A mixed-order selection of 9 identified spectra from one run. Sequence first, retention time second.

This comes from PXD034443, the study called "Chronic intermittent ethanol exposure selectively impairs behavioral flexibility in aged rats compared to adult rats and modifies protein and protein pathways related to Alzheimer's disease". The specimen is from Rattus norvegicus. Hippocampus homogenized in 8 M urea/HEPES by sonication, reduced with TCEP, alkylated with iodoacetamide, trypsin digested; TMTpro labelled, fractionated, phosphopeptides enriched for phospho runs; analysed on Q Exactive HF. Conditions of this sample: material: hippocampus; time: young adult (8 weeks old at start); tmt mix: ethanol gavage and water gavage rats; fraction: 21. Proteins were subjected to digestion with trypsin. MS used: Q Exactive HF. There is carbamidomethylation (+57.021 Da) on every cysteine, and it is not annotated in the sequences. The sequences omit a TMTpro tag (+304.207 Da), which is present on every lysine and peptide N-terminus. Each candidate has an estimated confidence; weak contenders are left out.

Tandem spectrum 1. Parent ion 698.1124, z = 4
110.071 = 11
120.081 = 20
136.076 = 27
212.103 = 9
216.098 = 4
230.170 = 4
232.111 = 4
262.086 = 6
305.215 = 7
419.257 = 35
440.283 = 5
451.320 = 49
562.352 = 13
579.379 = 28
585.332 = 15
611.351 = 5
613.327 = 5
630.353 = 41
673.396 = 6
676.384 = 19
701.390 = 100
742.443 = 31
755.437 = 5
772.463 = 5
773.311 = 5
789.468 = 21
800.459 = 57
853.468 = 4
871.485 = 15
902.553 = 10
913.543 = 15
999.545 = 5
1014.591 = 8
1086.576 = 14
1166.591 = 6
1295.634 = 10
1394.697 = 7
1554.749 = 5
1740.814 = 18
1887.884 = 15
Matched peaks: 451.320: y1 +K, 579.379: y2 +Q, 742.443: y3 +Y, 871.485: y4 +E, 999.545: y5 +Q, 1086.576: y6 +S, 419.257: b1 +N, 630.353: b3 +PN, 701.390: b4 +A, 800.459: b5 +V, 913.543: b6 +L, 1014.591: b7 +T, 562.352: y2-NH3, 853.468: y4-H2O, 613.327: b3-NH3, 673.396: a4, 772.463: a5, 212.103: PN internal, 216.098: SQ internal, 262.086: TC internal, 136.076: immonium Y, 305.215: intact tag
Peptide candidates: {"NPNAVLTCVDDSLSQEYQK": 0.99}
Recorded at 82.6 min

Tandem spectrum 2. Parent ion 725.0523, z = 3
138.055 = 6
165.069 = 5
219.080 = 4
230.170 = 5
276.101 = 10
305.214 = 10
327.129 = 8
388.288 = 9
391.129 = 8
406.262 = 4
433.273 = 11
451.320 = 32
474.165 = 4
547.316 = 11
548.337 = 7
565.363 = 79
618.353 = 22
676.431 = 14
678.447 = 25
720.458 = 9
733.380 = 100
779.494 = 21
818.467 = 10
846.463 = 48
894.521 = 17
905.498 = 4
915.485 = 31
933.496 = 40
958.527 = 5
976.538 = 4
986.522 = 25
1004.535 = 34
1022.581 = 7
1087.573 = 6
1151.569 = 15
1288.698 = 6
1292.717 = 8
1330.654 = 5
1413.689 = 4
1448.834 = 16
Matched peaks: 451.320: y1 +K, 565.363: y2 +N, 678.447: y3 +I, 779.494: y4 +T, 894.521: y5 +D, 1022.581: y6 +Q, 433.273: b1 +Q, 547.316: b2 +N, 618.353: b3 +A, 733.380: b4 +D, 846.463: b5 +I, 933.496: b6 +S, 1004.535: b7 +A, 1151.569: b8 +M(+15.99), 548.337: y2-NH3, 915.485: b6-H2O, 986.522: b7-H2O, 1087.573: b8-CH4SO, 1330.654: b10-CH4SO, 818.467: a5, 905.498: a6, 976.538: a7, 219.080: AM(+15.99) internal, 276.101: M(+15.99)Q internal, 391.129: M(+15.99)QD internal, 305.214: intact tag
Peptide candidates: {"QNADISAM(+15.99)QDTINK": 0.99}
Recorded at 45.7 min

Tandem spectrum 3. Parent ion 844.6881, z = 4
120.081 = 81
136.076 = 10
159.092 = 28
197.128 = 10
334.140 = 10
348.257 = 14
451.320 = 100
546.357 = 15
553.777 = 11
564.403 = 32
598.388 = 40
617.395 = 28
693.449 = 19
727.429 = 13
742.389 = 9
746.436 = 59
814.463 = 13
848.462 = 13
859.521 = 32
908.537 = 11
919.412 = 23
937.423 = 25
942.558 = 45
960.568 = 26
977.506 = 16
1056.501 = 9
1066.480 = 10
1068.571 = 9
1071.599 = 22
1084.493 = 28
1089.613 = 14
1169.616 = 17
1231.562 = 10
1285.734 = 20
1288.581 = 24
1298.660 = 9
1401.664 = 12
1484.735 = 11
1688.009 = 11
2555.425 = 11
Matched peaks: 451.320: y1 +K, 564.403: y2 +L, 693.449: y3 +E, 908.537: y5 +SQ, 1068.571: y6 +C, 1169.616: y7 +T, 1298.660: y8 +E, 1484.735: y9 +W, 546.357: b3 +GLA, 617.395: b4 +A, 746.436: b5 +E, 859.521: b6 +L, 960.568: b7 +T, 1089.613: b8 +E, 942.558: b7-H2O, 1071.599: b8-H2O, 1285.734: b10-H2O, 159.092: immonium W
Peptide candidates: {"GLAAELTELTVTECVWETCSQELK": 0.99}
Recorded at 103.3 min

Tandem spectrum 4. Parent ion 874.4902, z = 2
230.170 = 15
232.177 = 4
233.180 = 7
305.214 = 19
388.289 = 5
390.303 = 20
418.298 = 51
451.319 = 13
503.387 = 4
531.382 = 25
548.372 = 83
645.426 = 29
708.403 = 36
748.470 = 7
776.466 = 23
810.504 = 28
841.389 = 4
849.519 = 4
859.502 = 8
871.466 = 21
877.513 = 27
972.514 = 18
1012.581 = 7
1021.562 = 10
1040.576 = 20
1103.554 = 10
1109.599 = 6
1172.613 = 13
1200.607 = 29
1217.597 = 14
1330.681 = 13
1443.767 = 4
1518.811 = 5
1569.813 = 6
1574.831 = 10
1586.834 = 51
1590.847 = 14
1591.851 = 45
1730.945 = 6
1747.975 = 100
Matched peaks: 451.319: y1 +K, 548.372: y2 +P, 708.403: y3 +C, 871.466: y4 +Y, 972.514: y5 +T, 1103.554: y6 +M, 1217.597: y7 +N, 1330.681: y8 +I, 418.298: b1 +L, 531.382: b2 +I, 645.426: b3 +N, 776.466: b4 +M, 877.513: b5 +T, 1040.576: b6 +Y, 1200.607: b7 +C, 859.502: b5-H2O, 390.303: a1, 503.387: a2, 748.470: a4, 849.519: a5, 1012.581: a6, 1172.613: a7, 1747.975: parent, 305.214: intact tag
Peptide candidates: {"LINMTYCPK": 0.99}
Recorded at 70.9 min

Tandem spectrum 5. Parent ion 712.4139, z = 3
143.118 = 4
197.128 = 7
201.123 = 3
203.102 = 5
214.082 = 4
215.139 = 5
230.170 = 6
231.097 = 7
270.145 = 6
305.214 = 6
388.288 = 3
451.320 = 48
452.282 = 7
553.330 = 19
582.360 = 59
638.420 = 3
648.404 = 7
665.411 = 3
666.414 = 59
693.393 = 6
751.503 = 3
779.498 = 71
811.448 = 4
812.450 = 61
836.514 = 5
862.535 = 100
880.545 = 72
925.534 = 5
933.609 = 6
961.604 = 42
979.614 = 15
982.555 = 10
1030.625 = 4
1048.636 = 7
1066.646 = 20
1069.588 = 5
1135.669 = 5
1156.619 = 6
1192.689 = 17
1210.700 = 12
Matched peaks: 451.320: y1 +K, 582.360: y2 +M, 812.450: y4 +TE, 925.534: y5 +I, 982.555: y6 +G, 1069.588: y7 +S, 1156.619: y8 +S, 452.282: b1 +F, 553.330: b2 +T, 666.414: b3 +L, 779.498: b4 +L, 880.545: b5 +T, 979.614: b6 +V, 1066.646: b7 +S, 1210.700: b9 +SG, 693.393: y3-H2O, 648.404: b3-H2O, 862.535: b5-H2O, 961.604: b6-H2O, 1048.636: b7-H2O, 1135.669: b8-H2O, 1192.689: b9-H2O, 638.420: a3, 751.503: a4, 197.128: TL-H2O internal, 201.123: TV internal, 203.102: TE-CO internal, 215.139: TL internal, 231.097: TE internal, 305.214: intact tag
Peptide candidates: {"FTLLTVSSGITEMK": 0.99}
Recorded at 94.2 min

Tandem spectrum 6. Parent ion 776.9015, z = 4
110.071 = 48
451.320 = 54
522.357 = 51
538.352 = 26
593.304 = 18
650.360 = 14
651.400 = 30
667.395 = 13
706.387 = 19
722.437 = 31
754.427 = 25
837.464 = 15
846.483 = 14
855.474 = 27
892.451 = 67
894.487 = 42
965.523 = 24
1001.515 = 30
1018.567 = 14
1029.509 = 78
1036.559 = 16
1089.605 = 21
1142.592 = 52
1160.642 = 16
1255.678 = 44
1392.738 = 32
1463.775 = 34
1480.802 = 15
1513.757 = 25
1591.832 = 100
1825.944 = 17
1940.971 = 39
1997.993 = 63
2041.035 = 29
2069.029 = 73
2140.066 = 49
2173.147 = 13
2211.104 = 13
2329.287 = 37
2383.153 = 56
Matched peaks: 451.320: y1 +K, 522.357: y2 +A, 651.400: y3 +E, 722.437: y4 +A, 837.464: y5 +D, 894.487: y6 +G, 965.523: y7 +A, 1036.559: y8 +A, 1513.757: y13, 593.304: b3 +GCA, 706.387: b4 +L, 892.451: b6 +AD, 1029.509: b7 +H, 1142.592: b8 +L, 1255.678: b9 +L, 1392.738: b10 +H, 1463.775: b11 +A, 1591.832: b12 +Q, 1825.944: b14 +PH, 1940.971: b15 +D, 1997.993: b16 +G, 2069.029: b17 +A, 2140.066: b18 +A, 2211.104: b19 +A, 2383.153: b21 +GD, 1001.515: a7, 2041.035: a17, 110.071: immonium H
Peptide candidates: {"GCALADHLLHAQPHDGAAAGDAEAK": 0.99}
Recorded at 46.5 min

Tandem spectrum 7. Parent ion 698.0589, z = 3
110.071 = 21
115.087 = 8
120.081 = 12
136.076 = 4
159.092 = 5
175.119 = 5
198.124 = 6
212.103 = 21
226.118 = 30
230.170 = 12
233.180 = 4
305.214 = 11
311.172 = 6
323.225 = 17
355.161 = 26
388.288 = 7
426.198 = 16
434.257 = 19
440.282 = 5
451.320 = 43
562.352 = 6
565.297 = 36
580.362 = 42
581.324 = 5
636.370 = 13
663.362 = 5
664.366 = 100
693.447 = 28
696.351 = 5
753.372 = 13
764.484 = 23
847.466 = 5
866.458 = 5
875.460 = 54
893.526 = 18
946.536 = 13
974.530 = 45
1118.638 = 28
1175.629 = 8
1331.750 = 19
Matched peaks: 451.320: y1 +K, 580.362: y2 +E, 693.447: y3 +L, 764.484: y4 +A, 893.526: y5 +E, 1118.638: y7 +PQ, 1331.750: y9 +NV, 434.257: b1 +E, 565.297: b2 +M, 664.366: b3 +V, 875.460: b5 +PN, 974.530: b6 +V, 562.352: y2-H2O, 636.370: a3, 847.466: a5, 946.536: a6, 198.124: PQ-CO internal, 212.103: PN internal, 226.118: PQ internal, 311.172: VPN internal, 355.161: PQE internal, 426.198: PQEA internal, 305.214: intact tag
Peptide candidates: {"EMVPNVPQEALEK": 0.99}
Recorded at 71.1 min

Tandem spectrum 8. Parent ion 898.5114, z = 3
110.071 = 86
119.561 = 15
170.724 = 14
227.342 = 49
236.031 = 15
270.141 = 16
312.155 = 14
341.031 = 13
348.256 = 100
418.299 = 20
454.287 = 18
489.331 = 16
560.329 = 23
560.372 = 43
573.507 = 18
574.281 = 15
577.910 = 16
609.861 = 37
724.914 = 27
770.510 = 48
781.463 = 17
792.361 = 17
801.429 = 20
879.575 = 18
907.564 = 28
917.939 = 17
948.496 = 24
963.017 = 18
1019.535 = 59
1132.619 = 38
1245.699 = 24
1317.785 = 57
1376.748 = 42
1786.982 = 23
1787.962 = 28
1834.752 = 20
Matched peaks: 801.429: y7, 948.496: y8 +F, 1019.535: y9 +A, 1132.619: y10 +I, 1245.699: y11 +L, 1376.748: y12 +M, 418.299: b1 +L, 489.331: b2 +A, 560.372: b3 +A, 770.510: b5 +PI, 907.564: b6 +H, 454.287: b6++, 560.329: b8++ +PD, 609.861: b9++ +V, 1317.785: b10 +V, 724.914: b11++ +M, 781.463: b12++ +L, 879.575: a6, 312.155: PDV internal, 110.071: immonium H
Peptide candidates: {"LAAPIHPDVVMLIAFPGDILMR": 0.99}
Recorded at 116.5 min

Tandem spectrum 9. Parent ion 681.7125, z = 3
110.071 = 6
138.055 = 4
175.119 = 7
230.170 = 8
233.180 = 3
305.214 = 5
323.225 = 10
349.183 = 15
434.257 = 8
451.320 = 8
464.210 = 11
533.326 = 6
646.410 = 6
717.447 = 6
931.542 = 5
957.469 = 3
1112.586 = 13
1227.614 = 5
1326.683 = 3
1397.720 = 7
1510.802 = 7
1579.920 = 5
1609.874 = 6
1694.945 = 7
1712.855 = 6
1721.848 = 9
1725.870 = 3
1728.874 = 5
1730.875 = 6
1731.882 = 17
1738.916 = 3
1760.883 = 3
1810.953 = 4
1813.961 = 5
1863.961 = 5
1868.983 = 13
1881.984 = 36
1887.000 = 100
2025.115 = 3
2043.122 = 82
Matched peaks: 175.119: y1 +R, 349.183: y3 +SS, 464.210: y4 +D, 1112.586: y7 +KTD, 1227.614: y8 +D, 1326.683: y9 +V, 1397.720: y10 +A, 1510.802: y11 +L, 1609.874: y12 +V, 434.257: b1 +E, 533.326: b2 +V, 646.410: b3 +L, 717.447: b4 +A, 931.542: b6 +VD, 1579.920: b9 +KTD, 1694.945: b10 +D, 2043.122: parent, 305.214: intact tag
Peptide candidates: {"EVLAVDKTDDSSR": 0.99}
Recorded at 46.0 min